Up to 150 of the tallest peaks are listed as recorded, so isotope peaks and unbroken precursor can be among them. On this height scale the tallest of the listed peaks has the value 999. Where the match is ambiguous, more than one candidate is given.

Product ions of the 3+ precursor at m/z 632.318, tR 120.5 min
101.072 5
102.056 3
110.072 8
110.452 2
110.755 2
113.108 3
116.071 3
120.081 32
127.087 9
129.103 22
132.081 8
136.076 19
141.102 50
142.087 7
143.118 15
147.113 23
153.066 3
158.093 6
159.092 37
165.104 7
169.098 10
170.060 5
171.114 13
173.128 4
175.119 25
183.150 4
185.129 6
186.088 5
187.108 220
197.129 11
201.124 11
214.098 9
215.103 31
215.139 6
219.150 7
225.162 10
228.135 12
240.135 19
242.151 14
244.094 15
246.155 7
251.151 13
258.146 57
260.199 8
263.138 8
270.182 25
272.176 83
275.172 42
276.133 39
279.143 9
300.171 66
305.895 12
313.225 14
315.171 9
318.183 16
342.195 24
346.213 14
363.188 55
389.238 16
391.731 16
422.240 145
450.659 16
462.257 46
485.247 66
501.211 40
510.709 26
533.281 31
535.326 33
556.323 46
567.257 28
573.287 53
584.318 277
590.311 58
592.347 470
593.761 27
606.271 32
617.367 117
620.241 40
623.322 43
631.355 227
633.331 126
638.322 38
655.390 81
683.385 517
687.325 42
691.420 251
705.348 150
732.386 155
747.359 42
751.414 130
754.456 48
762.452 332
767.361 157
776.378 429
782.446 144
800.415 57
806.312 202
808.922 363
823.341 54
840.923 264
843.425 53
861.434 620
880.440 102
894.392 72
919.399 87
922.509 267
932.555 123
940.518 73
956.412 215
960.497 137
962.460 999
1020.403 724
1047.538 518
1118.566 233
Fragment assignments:
101.072	Imm-Q
102.056	Imm-E
120.081	Imm-F
129.103	y1-H2O
147.113	y1
187.108	a2
215.103	b2
228.135	AVG internal
242.151	GLA internal
258.146	y2-NH3
270.182	VGL internal
275.172	y2
318.183	GLF internal
346.213	y6++
422.240	y3
510.709	b9++
535.326	y4
592.347	y5
593.761	b11-H2O++
691.420	y6
762.452	y7
808.922	y15-CH4SO++
840.923	y15++
932.555	y9
956.412	b9-CH4SO
1020.403	b9
Proposed peptide: DVDSM[Oxidation]RNEGLAVGLFQK
ID confidence: high, 99%
Lower-ranked matches: nothing close
Mods: oxidation on M5
Organism: Toxoplasma gondii
Observed mass: 1893.932 Da

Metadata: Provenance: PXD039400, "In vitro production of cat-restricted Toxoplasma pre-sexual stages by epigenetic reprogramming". Species listed for the study: Homo sapiens and Toxoplasma gondii RH. The protease here was trypsin. The instrument was Q Exactive HF.